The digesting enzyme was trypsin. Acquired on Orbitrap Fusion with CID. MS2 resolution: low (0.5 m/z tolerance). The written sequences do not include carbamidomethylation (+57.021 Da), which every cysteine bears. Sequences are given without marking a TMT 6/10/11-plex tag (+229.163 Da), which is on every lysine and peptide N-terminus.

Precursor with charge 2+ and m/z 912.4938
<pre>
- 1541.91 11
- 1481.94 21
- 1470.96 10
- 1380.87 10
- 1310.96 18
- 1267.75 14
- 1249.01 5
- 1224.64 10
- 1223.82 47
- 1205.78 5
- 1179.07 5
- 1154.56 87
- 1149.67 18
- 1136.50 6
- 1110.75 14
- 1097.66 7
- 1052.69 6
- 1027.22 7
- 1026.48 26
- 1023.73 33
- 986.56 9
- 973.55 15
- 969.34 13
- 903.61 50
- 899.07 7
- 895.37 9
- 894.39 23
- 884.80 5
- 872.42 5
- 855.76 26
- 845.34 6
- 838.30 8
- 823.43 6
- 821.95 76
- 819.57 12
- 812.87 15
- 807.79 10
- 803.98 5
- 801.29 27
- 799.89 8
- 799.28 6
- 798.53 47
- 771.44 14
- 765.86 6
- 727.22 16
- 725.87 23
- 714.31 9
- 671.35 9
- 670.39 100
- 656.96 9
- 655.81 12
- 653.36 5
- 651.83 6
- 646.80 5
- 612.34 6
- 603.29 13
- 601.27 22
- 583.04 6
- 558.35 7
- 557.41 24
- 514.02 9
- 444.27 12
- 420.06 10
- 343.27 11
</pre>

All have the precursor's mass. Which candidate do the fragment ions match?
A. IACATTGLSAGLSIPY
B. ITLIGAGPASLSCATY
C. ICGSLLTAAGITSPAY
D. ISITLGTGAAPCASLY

Chosen: B (ITLIGAGPASLSCATY). Number of matched b and y ions: 3 for A, 25 for B, 3 for C and 2 for D.

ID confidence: 0.99
Identified fragments: 514.02 [y4], 601.27 [y5 +S], 714.31 [y6 +L], 801.29 [y7 +S], 872.42 [y8 +A], 969.34 [y9 +P], 1026.48 [y10 +G], 1097.66 [y11 +A], 1154.56 [y12 +G], 1267.75 [y13 +I], 1380.87 [y14 +L], 1481.94 [y15 +T], 343.27 [b1 +I], 444.27 [b2 +T], 557.41 [b3 +L], 670.39 [b4 +I], 798.53 [b6 +GA], 855.76 [b7 +G], 1023.73 [b9 +PA], 1110.75 [b10 +S], 1223.82 [b11 +L], 1310.96 [b12 +S], 1470.96 [b13 +C], 1541.91 [b14 +A], 1136.50 [y12-H2O], 1205.78 [b11-H2O], 903.61 [precursor-H2O^2], 558.35 [b3 isotope], 671.35 [b4 isotope], 1224.64 [b11 isotope]